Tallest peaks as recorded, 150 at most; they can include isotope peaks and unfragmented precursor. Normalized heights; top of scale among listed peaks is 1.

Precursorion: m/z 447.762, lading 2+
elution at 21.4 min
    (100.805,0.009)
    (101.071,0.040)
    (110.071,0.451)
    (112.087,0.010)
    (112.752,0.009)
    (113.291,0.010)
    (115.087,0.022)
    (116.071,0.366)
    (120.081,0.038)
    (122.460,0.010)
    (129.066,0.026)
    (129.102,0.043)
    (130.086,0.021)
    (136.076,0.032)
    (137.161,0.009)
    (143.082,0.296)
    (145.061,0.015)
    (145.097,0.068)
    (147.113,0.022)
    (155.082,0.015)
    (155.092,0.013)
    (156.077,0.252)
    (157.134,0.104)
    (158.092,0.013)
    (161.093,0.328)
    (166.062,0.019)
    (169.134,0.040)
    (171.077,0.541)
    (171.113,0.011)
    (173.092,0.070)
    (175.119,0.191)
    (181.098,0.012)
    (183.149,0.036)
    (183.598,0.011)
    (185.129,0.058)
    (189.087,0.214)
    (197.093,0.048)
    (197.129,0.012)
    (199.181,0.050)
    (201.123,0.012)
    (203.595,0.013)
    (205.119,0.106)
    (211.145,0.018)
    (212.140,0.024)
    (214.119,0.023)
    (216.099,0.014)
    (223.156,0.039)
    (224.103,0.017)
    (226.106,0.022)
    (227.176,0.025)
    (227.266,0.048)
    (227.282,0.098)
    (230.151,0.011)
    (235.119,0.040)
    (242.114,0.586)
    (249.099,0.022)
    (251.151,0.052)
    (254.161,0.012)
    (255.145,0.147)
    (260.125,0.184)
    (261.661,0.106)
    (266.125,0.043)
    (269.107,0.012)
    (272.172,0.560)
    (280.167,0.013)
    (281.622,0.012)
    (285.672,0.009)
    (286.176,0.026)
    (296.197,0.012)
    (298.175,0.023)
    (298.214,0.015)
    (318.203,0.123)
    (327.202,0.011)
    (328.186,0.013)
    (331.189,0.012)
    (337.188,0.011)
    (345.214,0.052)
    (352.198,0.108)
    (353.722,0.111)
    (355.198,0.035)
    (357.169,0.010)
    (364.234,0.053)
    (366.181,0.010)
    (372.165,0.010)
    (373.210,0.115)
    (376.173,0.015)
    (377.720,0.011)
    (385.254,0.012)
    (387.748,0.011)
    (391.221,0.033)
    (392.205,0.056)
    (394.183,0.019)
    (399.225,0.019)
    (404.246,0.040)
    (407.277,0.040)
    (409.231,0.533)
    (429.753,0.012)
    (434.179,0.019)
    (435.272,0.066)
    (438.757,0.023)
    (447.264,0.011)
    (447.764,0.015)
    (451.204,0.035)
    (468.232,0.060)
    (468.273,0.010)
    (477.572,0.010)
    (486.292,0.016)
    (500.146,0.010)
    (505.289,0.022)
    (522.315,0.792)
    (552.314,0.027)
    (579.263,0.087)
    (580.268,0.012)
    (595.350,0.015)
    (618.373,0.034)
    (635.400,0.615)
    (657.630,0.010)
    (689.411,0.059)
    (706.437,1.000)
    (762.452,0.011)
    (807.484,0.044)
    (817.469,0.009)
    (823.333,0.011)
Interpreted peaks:
mz,ion
175.119,y1
272.172,y2
409.231,y3
522.315,y4
261.661,y4++
635.400,y5
318.203,y5++
706.437,y6
353.722,y6++
807.484,y7
404.246,y7++
189.087,b2
260.125,b3
373.210,b4
486.292,b5
158.092,y1-NH3
254.161,y2-H2O
255.145,y2-NH3
391.221,y3-H2O
392.205,y3-NH3
505.289,y4-NH3
618.373,y5-NH3
689.411,y6-NH3
171.077,b2-H2O
242.114,b3-H2O
355.198,b4-H2O
161.093,a2
345.214,a4
438.757,precursor-H2O++
447.764,precursor++
145.097,internal TA-CO
155.082,internal TA-H2O
157.134,internal AL-CO
173.092,internal TA
185.129,internal AL
199.181,internal LL-CO
223.156,internal LH-CO
227.176,internal LL
235.119,internal HP
251.151,internal LH
286.176,internal TAL
298.214,internal ALL
364.234,internal LLH
435.272,internal ALLH
110.071,imm. H
112.087,imm. R-NH3
Sequences that fit:
  STALLHPR (99%)
Molecular formula: C39H67N13O11
Theoretical neutral mass: 893.5083 Da
Matched intensity: 75%
Precursor neutral mass: 893.509 Da
Order not shown by the fragments: none

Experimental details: Peptides were produced with trypsin as the protease. Peptide fragmentation: HCD.